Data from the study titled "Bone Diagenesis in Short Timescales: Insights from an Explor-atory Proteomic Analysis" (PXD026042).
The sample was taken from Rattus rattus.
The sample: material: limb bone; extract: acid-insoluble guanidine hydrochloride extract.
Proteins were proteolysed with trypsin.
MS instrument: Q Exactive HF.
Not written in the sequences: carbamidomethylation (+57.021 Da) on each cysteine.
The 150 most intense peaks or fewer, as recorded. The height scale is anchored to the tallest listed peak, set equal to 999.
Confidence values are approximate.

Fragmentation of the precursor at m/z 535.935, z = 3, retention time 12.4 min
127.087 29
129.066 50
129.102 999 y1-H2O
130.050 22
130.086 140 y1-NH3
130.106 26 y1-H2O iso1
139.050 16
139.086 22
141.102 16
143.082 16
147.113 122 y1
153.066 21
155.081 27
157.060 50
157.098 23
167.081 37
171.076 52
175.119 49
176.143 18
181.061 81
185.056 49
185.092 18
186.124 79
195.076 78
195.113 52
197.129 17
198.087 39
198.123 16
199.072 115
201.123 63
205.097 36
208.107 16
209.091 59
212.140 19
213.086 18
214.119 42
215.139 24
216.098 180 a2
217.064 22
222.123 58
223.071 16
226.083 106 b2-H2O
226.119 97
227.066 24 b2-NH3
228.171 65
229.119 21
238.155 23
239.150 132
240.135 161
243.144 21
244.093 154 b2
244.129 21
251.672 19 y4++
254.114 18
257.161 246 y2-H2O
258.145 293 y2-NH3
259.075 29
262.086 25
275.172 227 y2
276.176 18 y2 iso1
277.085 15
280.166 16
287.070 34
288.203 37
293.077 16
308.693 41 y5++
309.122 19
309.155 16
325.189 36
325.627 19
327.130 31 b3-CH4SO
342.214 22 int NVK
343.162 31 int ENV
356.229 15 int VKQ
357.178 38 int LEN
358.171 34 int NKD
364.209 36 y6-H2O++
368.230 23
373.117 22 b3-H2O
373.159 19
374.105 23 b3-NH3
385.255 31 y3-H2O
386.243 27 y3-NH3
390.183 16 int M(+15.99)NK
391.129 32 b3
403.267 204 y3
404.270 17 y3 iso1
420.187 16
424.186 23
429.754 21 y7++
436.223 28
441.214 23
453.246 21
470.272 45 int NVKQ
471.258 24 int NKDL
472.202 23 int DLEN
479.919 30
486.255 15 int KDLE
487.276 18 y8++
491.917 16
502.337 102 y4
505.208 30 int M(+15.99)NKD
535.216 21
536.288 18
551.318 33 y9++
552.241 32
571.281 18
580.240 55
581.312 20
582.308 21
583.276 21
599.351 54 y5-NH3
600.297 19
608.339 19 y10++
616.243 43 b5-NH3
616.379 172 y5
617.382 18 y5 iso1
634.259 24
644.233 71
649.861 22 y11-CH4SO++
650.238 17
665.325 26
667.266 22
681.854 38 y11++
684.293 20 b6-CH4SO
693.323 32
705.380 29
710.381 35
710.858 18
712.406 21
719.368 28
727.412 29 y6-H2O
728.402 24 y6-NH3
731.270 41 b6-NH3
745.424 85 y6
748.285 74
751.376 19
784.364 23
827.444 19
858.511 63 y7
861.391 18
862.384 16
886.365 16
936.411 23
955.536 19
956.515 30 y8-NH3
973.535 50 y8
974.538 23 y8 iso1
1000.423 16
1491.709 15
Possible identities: {"NEM(+15.99)NKDLENVKQK": "very high, 99%"}
Modified residues: oxidation on M3 | Elemental formula: C65H112N20O25S | Calculated monoisotopic mass: 1604.7828 Da | Bonds covered: 11 of 12 | Protein: Apolipoprotein A-I (Apoa1, P04639) | Residues: 107-119 | Measured neutral mass: 1604.783 Da | Residues the ladder does not order: N1-E2